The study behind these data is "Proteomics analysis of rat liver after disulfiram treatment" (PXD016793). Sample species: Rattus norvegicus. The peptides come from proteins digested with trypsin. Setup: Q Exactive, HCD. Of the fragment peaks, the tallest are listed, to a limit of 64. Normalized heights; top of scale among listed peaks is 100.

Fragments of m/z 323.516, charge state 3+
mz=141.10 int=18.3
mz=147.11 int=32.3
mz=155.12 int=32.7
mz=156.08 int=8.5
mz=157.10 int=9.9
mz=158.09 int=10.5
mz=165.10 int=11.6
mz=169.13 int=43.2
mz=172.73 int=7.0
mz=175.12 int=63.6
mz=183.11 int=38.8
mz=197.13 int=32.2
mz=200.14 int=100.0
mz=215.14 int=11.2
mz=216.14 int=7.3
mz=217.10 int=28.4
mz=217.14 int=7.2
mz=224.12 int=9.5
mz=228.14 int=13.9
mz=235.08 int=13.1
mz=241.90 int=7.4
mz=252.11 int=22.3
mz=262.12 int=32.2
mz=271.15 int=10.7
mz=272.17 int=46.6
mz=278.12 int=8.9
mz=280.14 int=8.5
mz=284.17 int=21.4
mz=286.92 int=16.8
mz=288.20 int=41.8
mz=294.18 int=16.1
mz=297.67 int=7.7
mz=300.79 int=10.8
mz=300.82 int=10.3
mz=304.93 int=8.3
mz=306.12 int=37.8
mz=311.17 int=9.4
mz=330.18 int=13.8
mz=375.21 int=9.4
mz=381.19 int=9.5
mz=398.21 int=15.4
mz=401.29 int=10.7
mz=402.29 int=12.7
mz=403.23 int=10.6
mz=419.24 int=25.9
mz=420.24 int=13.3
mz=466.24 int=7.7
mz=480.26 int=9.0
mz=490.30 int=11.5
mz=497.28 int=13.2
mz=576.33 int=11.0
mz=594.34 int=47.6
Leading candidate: FNIPVNHK
Chance of being right: 99%
Not ruled out: nothing close
Theoretical neutral mass: 967.5240 Da
Bonds covered: 6 of 7
Protein: Complement factor I (Cfi, Q9WUW3)
Order not fixed by the main ion series: F1-N2
What each peak is:
mz=141.10 int=18.3 unassigned
mz=147.11 int=32.3 y1
mz=155.12 int=32.7 unassigned
mz=156.08 int=8.5 unassigned
mz=157.10 int=9.9 unassigned
mz=158.09 int=10.5 unassigned
mz=165.10 int=11.6 unassigned
mz=169.13 int=43.2 unassigned
mz=172.73 int=7.0 unassigned
mz=175.12 int=63.6 unassigned
mz=183.11 int=38.8 unassigned
mz=197.13 int=32.2 unassigned
mz=200.14 int=100.0 unassigned
mz=215.14 int=11.2 unassigned
mz=216.14 int=7.3 unassigned
mz=217.10 int=28.4 unassigned
mz=217.14 int=7.2 unassigned
mz=224.12 int=9.5 unassigned
mz=228.14 int=13.9 unassigned
mz=235.08 int=13.1 unassigned
mz=241.90 int=7.4 unassigned
mz=252.11 int=22.3 unassigned
mz=262.12 int=32.2 b2
mz=271.15 int=10.7 unassigned
mz=272.17 int=46.6 unassigned
mz=278.12 int=8.9 unassigned
mz=280.14 int=8.5 unassigned
mz=284.17 int=21.4 y2
mz=286.92 int=16.8 unassigned
mz=288.20 int=41.8 unassigned
mz=294.18 int=16.1 unassigned
mz=297.67 int=7.7 y5++
mz=300.79 int=10.8 unassigned
mz=300.82 int=10.3 unassigned
mz=304.93 int=8.3 unassigned
mz=306.12 int=37.8 unassigned
mz=311.17 int=9.4 unassigned
mz=330.18 int=13.8 unassigned
mz=375.21 int=9.4 unassigned
mz=381.19 int=9.5 y3-NH3
mz=398.21 int=15.4 y3
mz=401.29 int=10.7 unassigned
mz=402.29 int=12.7 unassigned
mz=403.23 int=10.6 unassigned
mz=419.24 int=25.9 unassigned
mz=420.24 int=13.3 unassigned
mz=466.24 int=7.7 unassigned
mz=480.26 int=9.0 y4-NH3
mz=490.30 int=11.5 unassigned
mz=497.28 int=13.2 y4
mz=576.33 int=11.0 unassigned
mz=594.34 int=47.6 y5